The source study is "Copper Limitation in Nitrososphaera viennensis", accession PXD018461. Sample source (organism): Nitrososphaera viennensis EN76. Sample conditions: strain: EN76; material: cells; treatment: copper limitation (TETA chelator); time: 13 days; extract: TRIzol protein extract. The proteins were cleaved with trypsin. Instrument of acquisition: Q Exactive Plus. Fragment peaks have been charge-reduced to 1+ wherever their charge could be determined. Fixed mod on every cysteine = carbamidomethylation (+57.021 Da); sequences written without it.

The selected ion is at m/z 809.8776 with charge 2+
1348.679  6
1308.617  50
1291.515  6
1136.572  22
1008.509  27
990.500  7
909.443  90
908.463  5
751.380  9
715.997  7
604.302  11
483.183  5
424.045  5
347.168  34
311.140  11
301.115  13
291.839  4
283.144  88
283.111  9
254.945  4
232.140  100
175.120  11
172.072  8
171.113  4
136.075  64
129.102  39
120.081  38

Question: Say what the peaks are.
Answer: 232.140 (y2) | 909.443 (y9) | 283.144 (a2) | 136.075 (imm(Y)) | 1308.617 (y14) | 120.081 (imm(F)) | 347.168 (y3) | 1008.509 (y10) | 1136.572 (y12) | 301.115 (int GDGA) | 175.120 (y1) | 604.302 (y6) | 311.140 (b2) | 751.380 (y7) | 990.500 (y10-H2O) | 483.183 (b4) | 171.113 (int AV)

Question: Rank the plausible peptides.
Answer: FYGDGAVTGFGTVN(deam)GR
Assignment confidence: 0.99

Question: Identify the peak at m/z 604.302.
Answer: The peak at m/z 604.302 is assigned to y6, which represents the last 6 residues (GTVNGR), charge 1+.

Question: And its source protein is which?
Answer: Acetyl-CoA/ propionyl-CoA carboxylase, carboxyltransferase subunit (accB, A0A060HG54), residues 68 to 83.

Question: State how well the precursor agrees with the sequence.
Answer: Theoretical m/z 809.8784; mass error -1.0 ppm.